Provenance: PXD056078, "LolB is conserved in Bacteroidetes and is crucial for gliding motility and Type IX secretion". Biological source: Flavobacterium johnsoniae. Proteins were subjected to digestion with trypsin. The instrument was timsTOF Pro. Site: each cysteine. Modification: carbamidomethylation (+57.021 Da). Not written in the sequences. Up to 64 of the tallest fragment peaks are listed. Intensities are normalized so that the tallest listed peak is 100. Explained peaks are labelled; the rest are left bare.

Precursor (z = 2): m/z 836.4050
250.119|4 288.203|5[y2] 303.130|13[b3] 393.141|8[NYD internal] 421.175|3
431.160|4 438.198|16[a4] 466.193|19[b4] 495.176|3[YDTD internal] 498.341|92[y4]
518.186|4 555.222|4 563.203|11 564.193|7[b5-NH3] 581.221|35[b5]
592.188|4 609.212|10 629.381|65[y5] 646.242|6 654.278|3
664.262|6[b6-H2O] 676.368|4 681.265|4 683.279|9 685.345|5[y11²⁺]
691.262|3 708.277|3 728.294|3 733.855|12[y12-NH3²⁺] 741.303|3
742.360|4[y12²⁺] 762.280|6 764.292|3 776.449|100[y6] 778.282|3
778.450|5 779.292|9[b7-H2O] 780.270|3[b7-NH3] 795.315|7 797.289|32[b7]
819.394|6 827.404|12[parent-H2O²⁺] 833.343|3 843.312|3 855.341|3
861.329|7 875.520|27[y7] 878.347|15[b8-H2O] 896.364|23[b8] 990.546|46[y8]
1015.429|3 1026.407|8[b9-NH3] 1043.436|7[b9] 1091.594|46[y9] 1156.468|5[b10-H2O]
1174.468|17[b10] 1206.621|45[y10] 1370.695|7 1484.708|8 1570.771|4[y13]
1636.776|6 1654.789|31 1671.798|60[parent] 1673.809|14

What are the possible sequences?
1. TSNYDTDVFMPLIR (confidence 0.99)

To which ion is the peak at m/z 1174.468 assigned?
What appears at m/z 1174.468 is b10, namely the first 10 residues (TSNYDTDVFM), charge 1+.

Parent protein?
Alanine--tRNA ligase (alaS, A5FIP9), residues 250 to 263.

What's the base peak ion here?
Ion y6 is the peak at m/z 776.449: the last 6 residues (FMPLIR), charge 1+.

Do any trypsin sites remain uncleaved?
No missed sites.